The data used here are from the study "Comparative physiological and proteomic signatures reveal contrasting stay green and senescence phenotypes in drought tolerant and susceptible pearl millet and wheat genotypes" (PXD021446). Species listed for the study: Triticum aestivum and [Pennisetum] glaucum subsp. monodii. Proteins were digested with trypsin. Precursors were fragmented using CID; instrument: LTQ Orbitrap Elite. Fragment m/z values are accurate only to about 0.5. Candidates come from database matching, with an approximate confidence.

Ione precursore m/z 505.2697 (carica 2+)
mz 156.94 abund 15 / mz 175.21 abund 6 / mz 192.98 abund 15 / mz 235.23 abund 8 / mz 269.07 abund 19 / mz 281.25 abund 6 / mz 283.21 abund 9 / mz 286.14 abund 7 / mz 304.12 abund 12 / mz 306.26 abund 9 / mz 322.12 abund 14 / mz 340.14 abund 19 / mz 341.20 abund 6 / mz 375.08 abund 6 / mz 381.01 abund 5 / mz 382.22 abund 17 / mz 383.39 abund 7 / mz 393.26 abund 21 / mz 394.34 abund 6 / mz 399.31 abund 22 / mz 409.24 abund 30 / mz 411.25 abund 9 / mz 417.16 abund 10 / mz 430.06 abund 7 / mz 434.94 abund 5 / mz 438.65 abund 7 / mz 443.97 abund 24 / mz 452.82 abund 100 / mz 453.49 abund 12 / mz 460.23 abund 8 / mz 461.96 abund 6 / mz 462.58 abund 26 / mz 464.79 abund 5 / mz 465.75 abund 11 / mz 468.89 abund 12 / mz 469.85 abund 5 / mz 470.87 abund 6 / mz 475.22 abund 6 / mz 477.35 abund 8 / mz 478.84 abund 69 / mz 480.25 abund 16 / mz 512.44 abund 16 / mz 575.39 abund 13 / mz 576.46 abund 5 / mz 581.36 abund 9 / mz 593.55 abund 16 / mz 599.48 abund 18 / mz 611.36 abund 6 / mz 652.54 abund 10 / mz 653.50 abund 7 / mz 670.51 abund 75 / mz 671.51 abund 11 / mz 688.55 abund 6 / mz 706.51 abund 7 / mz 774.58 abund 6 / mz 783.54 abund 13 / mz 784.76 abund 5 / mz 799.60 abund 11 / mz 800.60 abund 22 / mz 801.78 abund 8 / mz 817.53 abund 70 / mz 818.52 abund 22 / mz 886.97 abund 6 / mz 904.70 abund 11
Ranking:
* K[Carbamyl]NILSAFSS - likely, 70%
* [Carbamyl]-KNILSAFSS - long shot, 15%
The fragments leave the site open.
Measured neutral mass: 1008.525 Da
Fragment matches (best match): b(8)++ at 452.82, b(6)+ at 670.51, b(7)+ at 817.53, b(7)++ at 409.24, b(7)-NH3+ at 800.60, b(3)+ at 399.31, b(7)+ M+1 at 818.52, y(4)-H2O+ at 393.26, y(3)+ at 340.14, b(2)-NH3+ at 269.07, b(5)+ at 599.48, b(3)-NH3+ at 382.22, b(4)+ at 512.44, y(5)-H2O+ at 480.25, y(2)+ at 192.98, y(3)-H2O+ at 322.12, b(6)+ M+1 at 671.51, b(7)-H2O+ at 799.60, b(8)+ at 904.70, b(6)-H2O+ at 652.54, y(4)+ at 411.25, b(5)-H2O+ at 581.36, b(7)-NH3+ M+1 at 801.78, y(7)-H2O+ at 706.51, b(2)+ at 286.14, y(4)-H2O+ M+1 at 394.34, y(2)-H2O+ at 175.21, y(6)+ at 611.36